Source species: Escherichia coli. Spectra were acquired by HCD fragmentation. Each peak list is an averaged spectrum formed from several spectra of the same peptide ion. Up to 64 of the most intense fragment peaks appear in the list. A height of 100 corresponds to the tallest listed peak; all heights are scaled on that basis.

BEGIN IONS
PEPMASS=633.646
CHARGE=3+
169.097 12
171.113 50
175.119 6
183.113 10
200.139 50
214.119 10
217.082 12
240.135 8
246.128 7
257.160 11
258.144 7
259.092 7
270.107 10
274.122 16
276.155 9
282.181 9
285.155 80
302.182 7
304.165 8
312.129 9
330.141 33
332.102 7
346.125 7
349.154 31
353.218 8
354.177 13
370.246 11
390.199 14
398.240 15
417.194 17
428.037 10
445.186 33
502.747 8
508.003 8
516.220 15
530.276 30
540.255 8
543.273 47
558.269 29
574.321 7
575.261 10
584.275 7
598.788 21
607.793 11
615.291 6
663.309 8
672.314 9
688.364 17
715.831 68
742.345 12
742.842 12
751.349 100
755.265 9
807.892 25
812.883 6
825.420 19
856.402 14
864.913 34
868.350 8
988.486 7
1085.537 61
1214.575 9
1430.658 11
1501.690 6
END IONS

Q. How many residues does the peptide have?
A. The peptide has 17 residues.

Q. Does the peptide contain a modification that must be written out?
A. No, there is none to report.

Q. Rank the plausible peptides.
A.
1) AVNLASEEPYHNALNEK - almost certain

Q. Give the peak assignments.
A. 276.155 (y2), 390.199 (y3), 574.321 (y5), 688.364 (y6), 825.420 (y7), 988.486 (y8), 1085.537 (y9), 543.273 (y9++), 1214.575 (y10), 607.793 (y10++), 672.314 (y11++), 1430.658 (y12), 715.831 (y12++), 1501.690 (y13), 751.349 (y13++), 807.892 (y14++), 864.913 (y15++), 171.113 (b2), 285.155 (b3), 398.240 (b4), 663.309 (b12++), 258.144 (y2-H2O), 598.788 (y10-H2O++), 742.345 (y13-H2O++), 742.842 (y13-NH3++), 856.402 (y15-NH3++), 257.160 (a3), 370.246 (a4), 214.119 (internal VN), 217.082 (internal SE), 259.092 (internal EE), 346.125 (internal SEE)

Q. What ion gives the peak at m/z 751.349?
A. At m/z 751.349: y13++, corresponding to the last 13 residues (ASEEPYHNALNEK), charge 2+.

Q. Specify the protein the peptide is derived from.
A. Universal stress protein E (uspE, P0AAC0), residues 159 to 175.